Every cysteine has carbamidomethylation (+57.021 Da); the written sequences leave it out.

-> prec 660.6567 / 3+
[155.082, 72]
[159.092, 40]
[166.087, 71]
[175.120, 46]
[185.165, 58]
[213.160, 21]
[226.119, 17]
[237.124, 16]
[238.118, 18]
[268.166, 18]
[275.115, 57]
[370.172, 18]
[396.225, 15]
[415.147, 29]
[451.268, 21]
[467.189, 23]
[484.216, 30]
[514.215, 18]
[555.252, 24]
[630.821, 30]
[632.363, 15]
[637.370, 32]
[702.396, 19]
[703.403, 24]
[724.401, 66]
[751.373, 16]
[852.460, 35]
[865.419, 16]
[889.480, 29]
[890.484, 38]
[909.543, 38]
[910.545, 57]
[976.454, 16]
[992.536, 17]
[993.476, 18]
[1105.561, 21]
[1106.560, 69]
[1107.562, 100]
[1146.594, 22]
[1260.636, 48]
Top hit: GPLQNLSDHLANPGTNNAF, probable, 90%
PTMs: none
Error: -0.7 ppm
Matched intensity: 27%
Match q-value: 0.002
Residues the ladder does not order: G1-P2, N5-A11, P13-N17
Annotated peaks:
* 155.082 = b2
* 166.087 = y1
* 237.124 = y2
* 268.166 = b3
* 370.172 = int(NPGT)
* 396.225 = b4
* 484.216 = int(PGTNN)
* 555.252 = int(PGTNNA)
* 630.821 = b12^2
* 1146.594 = b11
* 1260.636 = b12

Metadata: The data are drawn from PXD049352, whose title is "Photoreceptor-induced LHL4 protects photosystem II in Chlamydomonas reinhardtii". Taxonomy: Chlamydomonas reinhardtii. Mildly lysed cells crosslinked with DMTMM, thylakoids purified and separated by BN-PAGE; LHL4 bands excised, re-crosslinked, in-gel digested; 180 min LC gradient, Orbitrap Exploris 480, stepped HCD, charge 3-8. Proteolysis: trypsin. Measurements were performed with Orbitrap Exploris 480 as the instrument.